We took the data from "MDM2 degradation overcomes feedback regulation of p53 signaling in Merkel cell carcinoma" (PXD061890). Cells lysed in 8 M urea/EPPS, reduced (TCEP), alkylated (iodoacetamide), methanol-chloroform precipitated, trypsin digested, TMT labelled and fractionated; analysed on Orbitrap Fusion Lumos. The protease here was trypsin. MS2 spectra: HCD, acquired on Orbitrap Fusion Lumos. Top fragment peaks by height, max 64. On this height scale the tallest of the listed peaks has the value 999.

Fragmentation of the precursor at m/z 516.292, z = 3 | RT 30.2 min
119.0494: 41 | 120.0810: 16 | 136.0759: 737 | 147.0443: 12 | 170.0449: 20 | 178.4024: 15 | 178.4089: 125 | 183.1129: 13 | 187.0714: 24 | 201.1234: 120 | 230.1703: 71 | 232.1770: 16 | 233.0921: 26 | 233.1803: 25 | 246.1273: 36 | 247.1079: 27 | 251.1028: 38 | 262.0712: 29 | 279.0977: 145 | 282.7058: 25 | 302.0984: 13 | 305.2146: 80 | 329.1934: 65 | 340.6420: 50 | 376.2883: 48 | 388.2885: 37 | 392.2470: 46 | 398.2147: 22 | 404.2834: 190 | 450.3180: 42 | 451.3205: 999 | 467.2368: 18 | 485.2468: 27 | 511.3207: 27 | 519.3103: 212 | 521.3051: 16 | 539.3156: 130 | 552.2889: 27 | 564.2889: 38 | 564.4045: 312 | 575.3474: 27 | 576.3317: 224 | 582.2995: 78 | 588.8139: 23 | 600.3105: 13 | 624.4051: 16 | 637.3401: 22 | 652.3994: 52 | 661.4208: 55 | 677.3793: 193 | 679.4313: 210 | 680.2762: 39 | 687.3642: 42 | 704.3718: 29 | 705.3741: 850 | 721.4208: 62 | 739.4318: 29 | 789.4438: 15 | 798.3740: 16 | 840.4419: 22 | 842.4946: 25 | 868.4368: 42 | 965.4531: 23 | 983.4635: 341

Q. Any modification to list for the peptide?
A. Yes. Modification(s): a TMTpro tag on the N-terminus and a TMTpro tag on K8.

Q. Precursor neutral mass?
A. 1545.854 Da. Working: subtract the proton mass 1.00728 from the m/z, then multiply by 3.

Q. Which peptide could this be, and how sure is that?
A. [+304.2071]-VDGEYDLK[+304.2071]
Estimated confidence: 0.99

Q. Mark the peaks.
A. 451.3205 = y1, 564.4045 = y2, 282.7058 = y2^2+, 679.4313 = y3, 842.4946 = y4, 404.2834 = b1, 519.3103 = b2, 576.3317 = b3, 705.3741 = b4, 868.4368 = b5, 983.4635 = b6, 661.4208 = y3-H2O, 687.3642 = b4-H2O, 965.4531 = b6-H2O, 376.2883 = a1, 677.3793 = a4, 840.4419 = a5, 187.0714 = GE internal, 251.1028 = YD-CO internal, 279.0977 = YD internal, 302.0984 = DGE internal, 136.0759 = Imm-Y, 305.2146 = intact tag

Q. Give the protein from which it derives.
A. Vacuolar protein sorting-associated protein 33B (VPS33B, Q9H267), residues 497 to 504.

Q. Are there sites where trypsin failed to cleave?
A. None present.

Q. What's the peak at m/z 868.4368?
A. The signal at m/z 868.4368 is annotated b5: the first 5 residues (VDGEY), charge 1+.

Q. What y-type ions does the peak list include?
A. y1, y2, y3 and y4.